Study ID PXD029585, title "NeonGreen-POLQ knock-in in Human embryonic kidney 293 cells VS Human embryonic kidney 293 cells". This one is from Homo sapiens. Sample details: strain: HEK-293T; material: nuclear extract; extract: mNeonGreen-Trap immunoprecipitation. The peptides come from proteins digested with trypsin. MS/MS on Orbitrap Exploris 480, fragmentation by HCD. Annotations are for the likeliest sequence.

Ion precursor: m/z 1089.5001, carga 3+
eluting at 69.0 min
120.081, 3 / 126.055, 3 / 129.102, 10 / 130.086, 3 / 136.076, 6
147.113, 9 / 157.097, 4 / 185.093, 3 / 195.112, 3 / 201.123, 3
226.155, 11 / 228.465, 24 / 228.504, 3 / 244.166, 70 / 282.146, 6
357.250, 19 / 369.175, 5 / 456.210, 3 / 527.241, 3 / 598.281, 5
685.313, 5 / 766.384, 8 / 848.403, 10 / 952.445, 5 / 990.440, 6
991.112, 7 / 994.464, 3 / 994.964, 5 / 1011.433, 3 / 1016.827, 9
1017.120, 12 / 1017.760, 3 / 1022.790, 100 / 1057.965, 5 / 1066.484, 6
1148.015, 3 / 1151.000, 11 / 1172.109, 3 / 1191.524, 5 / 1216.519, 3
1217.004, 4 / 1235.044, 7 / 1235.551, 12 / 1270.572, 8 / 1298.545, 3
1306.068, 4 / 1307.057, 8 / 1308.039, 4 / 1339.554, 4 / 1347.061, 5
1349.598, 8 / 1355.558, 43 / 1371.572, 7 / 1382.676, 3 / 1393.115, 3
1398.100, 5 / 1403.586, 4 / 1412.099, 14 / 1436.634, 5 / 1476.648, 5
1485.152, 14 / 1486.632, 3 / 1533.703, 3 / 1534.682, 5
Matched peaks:
m/z 147.113: y1
m/z 244.166: y2
m/z 357.250: y3
m/z 766.384: y6
m/z 952.445: y8
m/z 848.403: y15^2
m/z 1066.484: y19^2
m/z 1148.015: y20^2
m/z 1191.524: y21^2
m/z 1235.044: y22^2
m/z 1270.572: y23^2
m/z 1306.068: y24^2
m/z 1349.598: y25^2
m/z 1393.115: y26^2
m/z 1436.634: y27^2
m/z 1485.152: y28^2
m/z 990.440: y28^3
m/z 1533.703: y29^2
m/z 1022.790: y29^3
m/z 201.123: b2
m/z 1398.100: b27^2
m/z 129.102: y1-H2O
m/z 130.086: y1-NH3
m/z 226.155: y2-H2O
m/z 1057.965: y19-NH3^2
m/z 1476.648: y28-NH3^2
m/z 282.146: internal-SPP
m/z 369.175: internal-SPPS
m/z 456.210: internal-PPSSS
m/z 120.081: imm F
m/z 136.076: imm Y
m/z 1235.551: y22^2 isotope
Top candidate: LSPPSSSAASSYSFSDLNSTRGDADMYDLPK
Confidence: 99%
Modified residues: none
Calculated monoisotopic mass: 3265.4721 Da
Error: +1.9 ppm
Share of listed intensity explained: 63%
Cleavages seen: 18 of 30
Order not fixed by the main ion series: L1-S2, S13-D16, L17-D23, A24-D25, M26-Y27